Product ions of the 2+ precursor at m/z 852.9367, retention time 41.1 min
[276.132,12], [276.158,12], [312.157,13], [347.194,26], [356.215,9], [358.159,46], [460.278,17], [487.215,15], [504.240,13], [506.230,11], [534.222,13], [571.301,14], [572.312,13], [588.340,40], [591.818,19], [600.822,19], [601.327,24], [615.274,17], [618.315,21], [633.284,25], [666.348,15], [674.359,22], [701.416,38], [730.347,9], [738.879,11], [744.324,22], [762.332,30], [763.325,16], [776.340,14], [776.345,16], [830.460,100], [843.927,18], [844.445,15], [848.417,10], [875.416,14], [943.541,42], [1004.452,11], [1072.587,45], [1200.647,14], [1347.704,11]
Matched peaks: 276.16 y2 | 347.19 y3 | 460.28 y4 | 588.34 y5 | 701.42 y6 | 830.46 y7 | 943.54 y8 | 1072.59 y9 | 1200.65 y10 | 600.82 y10^2+ | 1347.70 y11 | 674.36 y11^2+ | 738.88 y12^2+ | 358.16 b3 | 633.28 b5 | 762.33 b6 | 875.42 b7 | 1004.45 b8 | 571.30 y5-NH3 | 591.82 y10-H2O^2+ | 487.22 b4-H2O | 615.27 b5-H2O | 744.32 b6-H2O | 843.93 prec-H2O^2+ | 276.13 int FQ | 356.22 int LEI | 504.24 int VEFQ | 534.22 int EFQE | 601.33 y10^2+ M+1
Hits:
#1 EVEFQELEIQLAEK: 99%
Molecular formula: C76H121N17O27
Theoretical neutral mass: 1703.8618 Da
Mass error: -1.7 ppm
Matched intensity: 82%
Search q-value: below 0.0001
Observed mass: 1703.859 Da
Stretches of unproven order: E1-V2, E13-K14

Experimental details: The sample was prepared from Flavobacterium sp. F52. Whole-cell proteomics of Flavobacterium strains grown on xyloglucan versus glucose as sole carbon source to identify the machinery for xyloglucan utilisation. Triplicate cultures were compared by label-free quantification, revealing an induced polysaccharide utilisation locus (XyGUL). Sample conditions: material: whole cells; medium: minimal A medium with glucose. Proteolysis was carried out with trypsin. The mass spectrometer used for acquisition was Orbitrap Fusion.